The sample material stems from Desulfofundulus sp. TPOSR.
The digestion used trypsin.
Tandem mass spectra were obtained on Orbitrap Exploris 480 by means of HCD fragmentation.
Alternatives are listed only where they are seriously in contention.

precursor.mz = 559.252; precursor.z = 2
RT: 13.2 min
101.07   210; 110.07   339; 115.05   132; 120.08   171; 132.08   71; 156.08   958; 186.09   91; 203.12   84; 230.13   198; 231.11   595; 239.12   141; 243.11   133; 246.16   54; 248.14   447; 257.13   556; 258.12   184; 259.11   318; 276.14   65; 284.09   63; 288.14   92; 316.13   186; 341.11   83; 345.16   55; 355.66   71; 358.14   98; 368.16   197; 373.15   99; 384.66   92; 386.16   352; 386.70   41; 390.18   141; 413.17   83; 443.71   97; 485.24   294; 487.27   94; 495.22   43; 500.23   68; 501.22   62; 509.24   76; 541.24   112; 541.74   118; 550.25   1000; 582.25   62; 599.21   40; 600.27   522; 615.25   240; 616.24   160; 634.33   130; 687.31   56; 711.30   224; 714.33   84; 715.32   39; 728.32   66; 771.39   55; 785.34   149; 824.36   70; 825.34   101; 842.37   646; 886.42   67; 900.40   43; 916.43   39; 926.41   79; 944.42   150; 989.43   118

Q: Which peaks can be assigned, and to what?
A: 101.07 is a1, 110.07 is immonium H, 115.05 is int GG, 120.08 is immonium F, 156.08 is y1, 186.09 is int GQ, 239.12 is y2-H2O, 243.11 is int GGQ, 248.14 is a2, 257.13 is y2, 258.12 is b2-H2O, 259.11 is b2-NH3, 276.14 is b2, 316.13 is b3-NH3, 355.66 is y6-H2O^2, 358.14 is int GGQD, 368.16 is y3-H2O, 373.15 is b4-NH3, 384.66 is y7-NH3^2, 386.16 is y3, 390.18 is b4, 413.17 is y8-NH3^2, 485.24 is y4, 495.22 is y9^2, 500.23 is b5-H2O, 501.22 is b5-NH3, 550.25 is precursor-H2O^2, 582.25 is y5-H2O, 600.27 is y5, 615.25 is b6-H2O, 616.24 is b6-NH3, 711.30 is y6-NH3, 714.33 is b7-H2O, 728.32 is y6, 785.34 is y7, 824.36 is y8-H2O, 825.34 is y8-NH3, 842.37 is y8, 944.42 is b9-H2O, 989.43 is y9

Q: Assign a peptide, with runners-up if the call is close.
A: QFGGQDVETH
Probability: 99%